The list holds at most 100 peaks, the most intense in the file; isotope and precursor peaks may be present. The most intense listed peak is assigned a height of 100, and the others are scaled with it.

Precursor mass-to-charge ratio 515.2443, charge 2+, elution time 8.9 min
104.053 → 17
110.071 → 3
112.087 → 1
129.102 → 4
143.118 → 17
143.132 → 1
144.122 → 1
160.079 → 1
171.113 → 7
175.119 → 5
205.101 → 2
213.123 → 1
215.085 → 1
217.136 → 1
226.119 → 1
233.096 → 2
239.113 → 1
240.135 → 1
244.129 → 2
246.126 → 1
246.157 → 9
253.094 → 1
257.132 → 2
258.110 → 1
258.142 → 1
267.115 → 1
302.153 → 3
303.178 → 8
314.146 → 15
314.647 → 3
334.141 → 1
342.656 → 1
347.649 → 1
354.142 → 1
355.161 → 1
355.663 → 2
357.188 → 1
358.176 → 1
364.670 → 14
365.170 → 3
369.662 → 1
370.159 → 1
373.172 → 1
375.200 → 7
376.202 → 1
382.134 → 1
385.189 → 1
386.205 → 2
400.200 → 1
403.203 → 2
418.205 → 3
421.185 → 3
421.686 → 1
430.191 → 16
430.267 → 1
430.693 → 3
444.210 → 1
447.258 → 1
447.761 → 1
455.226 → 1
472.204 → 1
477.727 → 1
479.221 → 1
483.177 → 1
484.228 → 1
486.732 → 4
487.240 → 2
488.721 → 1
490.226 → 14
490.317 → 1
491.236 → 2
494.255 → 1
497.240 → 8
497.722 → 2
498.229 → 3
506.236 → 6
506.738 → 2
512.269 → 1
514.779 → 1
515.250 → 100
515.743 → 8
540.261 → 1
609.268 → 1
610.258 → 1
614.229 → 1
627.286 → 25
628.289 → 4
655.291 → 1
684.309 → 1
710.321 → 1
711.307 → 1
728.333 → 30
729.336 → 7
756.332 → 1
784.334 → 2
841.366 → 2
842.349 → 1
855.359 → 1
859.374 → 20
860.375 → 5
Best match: GLMTHDEAR (prob. 0.99)
Precursor error: +3.0 ppm
Matched intensity: 61%
Bonds covered: 8 of 8
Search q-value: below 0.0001
From protein: Small ribosomal subunit protein uS8 (rps8, Q6LXD8)
Taxon: Methanococcus maripaludis
Neutral mass: 1028.474 Da
Peak labels:
- immonium M, 104.053
- immonium H, 110.071
- immonium R-NH3, 112.087
- a2, 143.118
- a2 isotope, 144.122
- b2, 171.113
- y1, 175.119
- internal-MT-CO, 205.101
- internal-MT-H2O, 215.085
- internal-MT, 233.096
- internal-TH, 239.113
- y2, 246.157
- internal-HD, 253.094
- b3, 302.153
- y5++, 314.146
- y5++ isotope, 314.647
- internal-THD, 354.142
- y6-H2O++, 355.663
- y3-H2O, 357.188
- y3-NH3, 358.176
- y6++, 364.670
- y6++ isotope, 365.170
- y3, 375.200
- y3 isotope, 376.202
- internal-HDE, 382.134
- b4-H2O, 385.189
- b4, 403.203
- y7-H2O++, 421.185
- y7-H2O++ isotope, 421.686
- y7++, 430.191
- y7++ isotope, 430.693
- y8-H2O++, 477.727
- y8++, 486.732
- y4, 490.226
- p-H2O++, 506.236
- p-H2O++ isotope, 506.738
- a5, 512.269
- b5, 540.261
- y5-NH3, 610.258
- y5, 627.286
- y5 isotope, 628.289
- b6, 655.291
- y6-H2O, 710.321
- y6-NH3, 711.307
- y6, 728.333
- y6 isotope, 729.336
- a7, 756.332
- b7, 784.334
- y7-H2O, 841.366
- y7-NH3, 842.349
- y7, 859.374
- y7 isotope, 860.375

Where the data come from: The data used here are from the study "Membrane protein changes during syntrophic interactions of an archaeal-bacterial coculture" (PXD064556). Species listed for the study: Nitratidesulfovibrio vulgaris str. Hildenborough and Methanococcus maripaludis S2. The sample: treatment: monoculture; material: whole cells; medium: CCMA medium, anaerobic, 37 °C; time: stationary phase. The peptides result from digestion with trypsin. Setup: Orbitrap Exploris 480, HCD.